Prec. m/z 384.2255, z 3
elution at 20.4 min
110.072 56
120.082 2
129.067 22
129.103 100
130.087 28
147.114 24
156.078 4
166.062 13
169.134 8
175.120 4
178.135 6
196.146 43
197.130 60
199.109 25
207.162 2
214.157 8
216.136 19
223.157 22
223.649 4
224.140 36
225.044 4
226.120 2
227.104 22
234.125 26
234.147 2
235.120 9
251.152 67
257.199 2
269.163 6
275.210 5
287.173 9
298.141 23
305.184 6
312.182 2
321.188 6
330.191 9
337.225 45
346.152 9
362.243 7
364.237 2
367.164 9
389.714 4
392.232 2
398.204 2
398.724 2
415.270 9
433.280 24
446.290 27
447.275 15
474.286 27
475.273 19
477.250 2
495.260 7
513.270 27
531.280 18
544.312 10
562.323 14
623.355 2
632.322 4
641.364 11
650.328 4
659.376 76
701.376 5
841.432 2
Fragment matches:
imm. H	110.072
y1-H2O	129.103
y1-NH3	130.087
y1	147.114
a2	214.157
b2-H2O	224.140
y2-H2O	257.199
int ASK-H2O	269.163
y2	275.210
int ASK	287.173
int PEA	298.141
y6-H2O(2+)	321.188
y6(2+)	330.191
b3-H2O	337.225
y3	362.243
int ILH	364.237
y7-H2O(2+)	389.714
y7(2+)	398.724
y4-H2O	415.270
y4	433.280
b4-H2O	474.286
b4-NH3	475.273
int LHPE	477.250
int PEASK	513.270
y5-H2O	544.312
y5	562.323
y6-H2O	641.364
y6	659.376
Assignment: QILHPEASKK, 99%
Mods: none
Formula: C51H87N15O15
Mass error: +3.5 ppm
Intensity explained: 55%
From protein: Epithelial splicing regulatory protein 1 (ESRP1, Q6NXG1)
Protein's organism: Homo sapiens
Precursor neutral mass: 1149.655 Da
Residues the ladder does not order: Q1-L3

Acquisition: The sample was taken from Homo sapiens. enzyme=trypsin. Peptides were fragmented with HCD.